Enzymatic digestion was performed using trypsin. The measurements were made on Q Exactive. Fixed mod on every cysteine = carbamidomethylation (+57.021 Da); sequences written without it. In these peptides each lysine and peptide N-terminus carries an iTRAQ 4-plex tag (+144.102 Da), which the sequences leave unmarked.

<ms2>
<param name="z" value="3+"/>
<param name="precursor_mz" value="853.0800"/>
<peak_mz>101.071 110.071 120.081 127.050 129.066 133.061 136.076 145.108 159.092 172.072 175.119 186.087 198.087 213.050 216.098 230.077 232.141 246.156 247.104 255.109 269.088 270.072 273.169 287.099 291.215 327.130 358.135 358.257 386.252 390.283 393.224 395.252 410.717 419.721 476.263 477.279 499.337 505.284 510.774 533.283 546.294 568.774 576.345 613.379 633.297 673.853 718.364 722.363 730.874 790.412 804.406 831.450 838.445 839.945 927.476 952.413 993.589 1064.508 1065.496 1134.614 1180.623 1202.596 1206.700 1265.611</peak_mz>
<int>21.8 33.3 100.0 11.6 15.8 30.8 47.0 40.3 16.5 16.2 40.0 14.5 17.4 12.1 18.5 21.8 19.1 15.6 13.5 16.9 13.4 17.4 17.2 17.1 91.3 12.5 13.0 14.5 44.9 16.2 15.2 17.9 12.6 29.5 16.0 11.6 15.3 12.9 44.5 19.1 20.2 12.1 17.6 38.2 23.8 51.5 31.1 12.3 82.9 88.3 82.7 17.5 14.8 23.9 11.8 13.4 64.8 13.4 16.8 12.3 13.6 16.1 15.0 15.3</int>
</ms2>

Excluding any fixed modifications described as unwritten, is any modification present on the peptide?
No, there is none to report.

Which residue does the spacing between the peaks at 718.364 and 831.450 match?
Subtraction gives 113.086, which matches the residue mass of leucine or isoleucine (L/I) (113.084).

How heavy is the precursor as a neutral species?
Mass (neutral) 2556.218 Da, computed as (m/z − 1.00728) × 3.

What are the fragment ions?
immonium Q (101.071); immonium F (120.081); y1 (133.061); whole tag (145.108); internal GAG (186.087); internal SGA-18 (198.087); internal SGA (216.098); y2-17 (230.077); b1 (232.141); y2 (247.104); y3-17 (287.099); internal PDN (327.130); y4-17 (358.135); b4 (533.283); b11(2+) (673.853); b6 (718.364); b12-17(2+) (722.363); b12(2+) (730.874); b13(2+) (804.406); b7 (831.450); b15(2+) (927.476); b9 (1134.614)

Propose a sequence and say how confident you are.
SGPFGQIFRPDNFVFGQSGAGNN (99%)

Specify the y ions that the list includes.
y1 and y2.